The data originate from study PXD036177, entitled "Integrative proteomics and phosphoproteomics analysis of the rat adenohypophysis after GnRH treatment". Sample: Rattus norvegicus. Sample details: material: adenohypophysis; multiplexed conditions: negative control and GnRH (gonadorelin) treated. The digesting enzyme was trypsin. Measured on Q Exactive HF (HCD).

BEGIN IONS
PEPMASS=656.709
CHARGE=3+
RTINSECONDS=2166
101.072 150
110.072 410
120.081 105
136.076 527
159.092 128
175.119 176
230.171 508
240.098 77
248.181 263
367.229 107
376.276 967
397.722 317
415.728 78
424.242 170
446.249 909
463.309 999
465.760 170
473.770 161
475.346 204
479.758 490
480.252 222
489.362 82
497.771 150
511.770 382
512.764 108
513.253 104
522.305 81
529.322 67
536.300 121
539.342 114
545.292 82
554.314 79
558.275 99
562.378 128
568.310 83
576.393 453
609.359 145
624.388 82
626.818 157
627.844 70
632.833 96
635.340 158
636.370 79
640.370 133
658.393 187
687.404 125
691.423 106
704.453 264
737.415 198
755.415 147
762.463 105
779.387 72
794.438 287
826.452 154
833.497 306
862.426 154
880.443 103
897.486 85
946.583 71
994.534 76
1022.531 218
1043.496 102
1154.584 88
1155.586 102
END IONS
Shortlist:
- [+229.1629]-HLEQGPMIEQLSK[+229.1629] (confident, 99%)
Mods: a TMT 6/10/11-plex tag on the N-terminus and a TMT 6/10/11-plex tag on K13; Theoretical neutral mass: 1967.0916 Da; Bond coverage: 11 of 12; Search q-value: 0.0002; Precursor neutral mass: 1967.105 Da; Order taken from the database: L2-E3
Peak annotations: {"immonium Q": 101.072, "immonium H": 110.072, "whole tag": 230.171, "b1": 367.229, "y1": 376.276, "b5 2+": 397.722, "b6 2+": 446.249, "y2": 463.309, "b7 2+": 511.770, "b8 2+": 568.310, "y3": 576.393, "b3": 609.359, "b9 2+": 632.833, "y4": 704.453, "b4": 737.415, "b5": 794.438, "y5": 833.497, "y6": 946.583, "a7": 994.534, "b7": 1022.531}